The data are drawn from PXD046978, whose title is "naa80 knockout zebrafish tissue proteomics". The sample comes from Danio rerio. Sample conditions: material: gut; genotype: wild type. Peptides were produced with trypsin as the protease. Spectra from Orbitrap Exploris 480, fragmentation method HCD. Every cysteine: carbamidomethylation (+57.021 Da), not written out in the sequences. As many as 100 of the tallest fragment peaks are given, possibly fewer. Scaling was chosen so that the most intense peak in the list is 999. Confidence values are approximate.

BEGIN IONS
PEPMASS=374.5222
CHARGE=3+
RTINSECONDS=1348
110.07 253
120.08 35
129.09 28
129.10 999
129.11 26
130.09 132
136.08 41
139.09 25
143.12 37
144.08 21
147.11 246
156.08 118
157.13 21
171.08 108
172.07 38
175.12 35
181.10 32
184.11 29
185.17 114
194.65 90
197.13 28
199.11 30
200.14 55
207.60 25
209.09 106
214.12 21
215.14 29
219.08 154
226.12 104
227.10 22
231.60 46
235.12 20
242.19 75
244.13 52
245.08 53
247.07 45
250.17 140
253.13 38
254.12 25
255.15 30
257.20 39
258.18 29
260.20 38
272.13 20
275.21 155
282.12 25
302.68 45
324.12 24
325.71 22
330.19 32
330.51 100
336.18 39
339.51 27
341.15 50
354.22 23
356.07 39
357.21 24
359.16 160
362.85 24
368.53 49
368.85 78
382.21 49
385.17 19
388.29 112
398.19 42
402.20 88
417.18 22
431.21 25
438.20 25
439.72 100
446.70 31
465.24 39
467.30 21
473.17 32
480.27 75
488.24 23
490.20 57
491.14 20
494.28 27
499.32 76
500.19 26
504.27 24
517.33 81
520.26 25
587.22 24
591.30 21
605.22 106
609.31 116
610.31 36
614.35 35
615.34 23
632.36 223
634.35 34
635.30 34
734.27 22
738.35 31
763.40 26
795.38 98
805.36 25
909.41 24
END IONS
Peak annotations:
  147.11 y1+ +K
  275.21 y2+ +K
  388.29 y3+ +L
  194.65 y3++
  517.33 y4+ +E
  632.36 y5+ +D
  763.40 y6+ +M
  382.21 y6++
  439.72 y7++ +D
  336.18 y8+++ +K
  244.13 b2+ +DK
  359.16 b3+ +D
  490.20 b4+ +M
  605.22 b5+ +D
  734.27 b6+ +E
  129.10 y1-H2O+
  130.09 y1-NH3+
  257.20 y2-H2O+
  258.18 y2-NH3+
  499.32 y4-H2O+
  250.17 y4-H2O++
  614.35 y5-H2O+
  431.21 y7-NH3++
  226.12 b2-H2O+
  227.10 b2-NH3+
  341.15 b3-H2O+
  171.08 b3-H2O++
  473.17 b4-NH3+
  587.22 b5-H2O+
Candidate: DKDMDELKK, almost certain
Share of listed intensity explained: 51% | Backbone bonds with an ion: 8 of 8 | Protein match: Sodium/potassium-transporting ATPase subunit alpha (atp1a1a.1, Q9DGL6) | Position in protein: 32-40 | Neutral mass: 1120.545 Da